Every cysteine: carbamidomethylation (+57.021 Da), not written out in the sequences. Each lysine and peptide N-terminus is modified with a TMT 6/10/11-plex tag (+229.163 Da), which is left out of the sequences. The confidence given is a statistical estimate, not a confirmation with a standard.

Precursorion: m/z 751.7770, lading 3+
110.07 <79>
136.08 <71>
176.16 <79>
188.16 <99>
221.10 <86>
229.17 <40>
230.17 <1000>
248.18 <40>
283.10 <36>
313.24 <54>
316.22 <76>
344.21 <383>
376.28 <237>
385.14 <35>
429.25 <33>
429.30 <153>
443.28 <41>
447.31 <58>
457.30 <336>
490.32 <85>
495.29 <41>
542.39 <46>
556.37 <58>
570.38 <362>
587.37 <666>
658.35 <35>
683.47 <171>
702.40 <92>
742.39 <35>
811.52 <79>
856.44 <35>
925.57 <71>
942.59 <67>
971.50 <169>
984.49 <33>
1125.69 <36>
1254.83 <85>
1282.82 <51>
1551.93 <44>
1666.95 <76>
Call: NLLIQNKPGDDPNK
ID confidence: 99%
Alternative assignments: none
PTMs: only the fixed ones | Formula: C91[13C]12H172N23[15N]3O29 | Taxon: Homo sapiens | Residues whose order the peaks leave open: P8-D10
Annotation: 376.28 is y1 +K | 490.32 is y2 +N | 587.37 is y3 +P | 702.40 is y4 +D | 971.50 is y7 +PGD | 344.21 is b1 +N | 457.30 is b2 +L | 570.38 is b3 +L | 683.47 is b4 +I | 811.52 is b5 +Q | 925.57 is b6 +N | 1282.82 is b7 +K | 1551.93 is b10 +PGD | 1666.95 is b11 +D | 856.44 is y6-H2O | 316.22 is a1 | 429.30 is a2 | 542.39 is a3 | 1254.83 is a7 | 385.14 is int. PGDD | 230.17 is intact tag

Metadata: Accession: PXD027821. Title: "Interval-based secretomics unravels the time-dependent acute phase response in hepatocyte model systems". Source organism: Homo sapiens. Conditions of this sample: material: secretome (cell culture supernatant). The enzyme used for digestion was trypsin. Note that the instrument was Q Exactive.